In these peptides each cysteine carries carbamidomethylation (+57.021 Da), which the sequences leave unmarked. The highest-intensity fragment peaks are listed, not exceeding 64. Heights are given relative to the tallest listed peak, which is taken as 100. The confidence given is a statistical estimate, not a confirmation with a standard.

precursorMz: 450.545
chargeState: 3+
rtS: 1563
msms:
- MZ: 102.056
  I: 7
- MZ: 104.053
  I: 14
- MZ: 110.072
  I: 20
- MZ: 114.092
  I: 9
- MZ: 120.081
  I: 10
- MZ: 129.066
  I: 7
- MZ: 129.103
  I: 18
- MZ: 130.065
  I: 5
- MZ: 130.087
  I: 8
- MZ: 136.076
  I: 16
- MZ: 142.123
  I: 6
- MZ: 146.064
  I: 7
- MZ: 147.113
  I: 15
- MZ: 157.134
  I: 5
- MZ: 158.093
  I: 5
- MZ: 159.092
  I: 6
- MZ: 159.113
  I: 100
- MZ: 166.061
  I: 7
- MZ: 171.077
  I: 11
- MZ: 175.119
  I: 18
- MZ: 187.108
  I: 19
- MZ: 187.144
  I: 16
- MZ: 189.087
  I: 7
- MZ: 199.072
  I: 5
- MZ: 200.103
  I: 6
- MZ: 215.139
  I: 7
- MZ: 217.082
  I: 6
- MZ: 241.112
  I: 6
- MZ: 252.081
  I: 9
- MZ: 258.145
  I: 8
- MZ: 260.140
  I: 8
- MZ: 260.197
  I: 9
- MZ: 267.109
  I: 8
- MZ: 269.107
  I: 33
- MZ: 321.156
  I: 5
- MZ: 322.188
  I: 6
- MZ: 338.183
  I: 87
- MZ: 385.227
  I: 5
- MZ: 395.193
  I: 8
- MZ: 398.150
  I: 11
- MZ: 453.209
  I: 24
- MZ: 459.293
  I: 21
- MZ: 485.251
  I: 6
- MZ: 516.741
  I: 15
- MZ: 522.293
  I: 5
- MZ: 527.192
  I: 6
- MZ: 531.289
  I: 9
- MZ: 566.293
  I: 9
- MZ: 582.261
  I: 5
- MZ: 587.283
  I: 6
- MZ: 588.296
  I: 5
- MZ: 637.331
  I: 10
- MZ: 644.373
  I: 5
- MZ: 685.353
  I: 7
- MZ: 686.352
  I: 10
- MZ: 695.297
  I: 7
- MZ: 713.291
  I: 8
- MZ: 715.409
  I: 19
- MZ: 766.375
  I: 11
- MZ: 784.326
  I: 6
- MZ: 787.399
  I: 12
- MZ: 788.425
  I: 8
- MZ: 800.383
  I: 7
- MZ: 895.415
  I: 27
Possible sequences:
1. SVMHEEALDYR (confidence 99%)
Modifications: none; Calculated monoisotopic mass: 1348.6082 Da; Bond coverage: 9 of 10; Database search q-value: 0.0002; Observed mass: 1348.613 Da
Fragment ions: 159.113 = a_2, 338.183 = y_2, 269.107 = int(MH), 895.415 = y_7, 453.209 = y_3, 110.072 = immonium H, 187.108 = b_2, 175.119 = y_1, 136.076 = immonium Y, 516.741 = y_8++, 104.053 = immonium M, 398.150 = int(MHE), 766.375 = y_6, 637.331 = y_5, 566.293 = y_4, 267.109 = int(HE), 713.291 = b_6, 102.056 = immonium E, 241.112 = int(MH-CO), 784.326 = b_7, 527.192 = int(MHEE), 582.261 = y_9++, 321.156 = y_2-NH3, 158.093 = y_1-NH3

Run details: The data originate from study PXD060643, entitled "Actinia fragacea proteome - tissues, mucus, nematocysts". Species sampled: Actinia fragacea. Sample details: extract: SDT buffer protein extract, trypsin digest. The digestion used trypsin. Fragmentation by HCD; spectra measured on Q Exactive HF.